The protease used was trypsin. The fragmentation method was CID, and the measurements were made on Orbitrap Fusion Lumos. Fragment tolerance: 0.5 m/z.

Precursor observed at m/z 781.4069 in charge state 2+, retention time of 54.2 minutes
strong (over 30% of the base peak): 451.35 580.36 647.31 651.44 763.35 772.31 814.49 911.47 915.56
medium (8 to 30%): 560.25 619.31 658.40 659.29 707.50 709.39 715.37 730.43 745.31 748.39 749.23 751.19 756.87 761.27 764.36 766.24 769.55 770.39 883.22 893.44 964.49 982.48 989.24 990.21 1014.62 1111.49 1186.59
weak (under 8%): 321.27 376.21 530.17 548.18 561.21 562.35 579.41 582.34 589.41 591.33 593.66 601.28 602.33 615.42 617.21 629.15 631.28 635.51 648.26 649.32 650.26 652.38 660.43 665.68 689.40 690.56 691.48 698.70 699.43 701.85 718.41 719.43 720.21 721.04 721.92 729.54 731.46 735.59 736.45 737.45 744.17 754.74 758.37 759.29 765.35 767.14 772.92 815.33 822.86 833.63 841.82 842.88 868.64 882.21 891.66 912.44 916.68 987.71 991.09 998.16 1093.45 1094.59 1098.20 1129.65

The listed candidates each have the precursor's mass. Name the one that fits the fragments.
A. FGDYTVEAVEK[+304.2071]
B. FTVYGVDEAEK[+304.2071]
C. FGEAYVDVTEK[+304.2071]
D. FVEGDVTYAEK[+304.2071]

(D)

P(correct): 99%
Matched peaks:
376.21 → b3+
451.35 → y1+
530.17 → b5-H2O+
548.18 → b5+
580.36 → y2+
619.31 → a6+
647.31 → b6+
648.26 → b6+ isotope
651.44 → y3+
652.38 → y3+ isotope
658.40 → y9++
730.43 → b7-H2O+
731.46 → b7-H2O+ isotope
748.39 → b7+
749.23 → b7+ isotope
772.31 → parent-H2O++
814.49 → y4+
815.33 → y4+ isotope
893.44 → b8-H2O+
911.47 → b8+
912.44 → b8+ isotope
915.56 → y5+
916.68 → y5+ isotope
964.49 → b9-H2O+
982.48 → b9+
1014.62 → y6+
1093.45 → b10-H2O+
1094.59 → b10-H2O+ isotope
1111.49 → b10+
1129.65 → y7+
1186.59 → y8+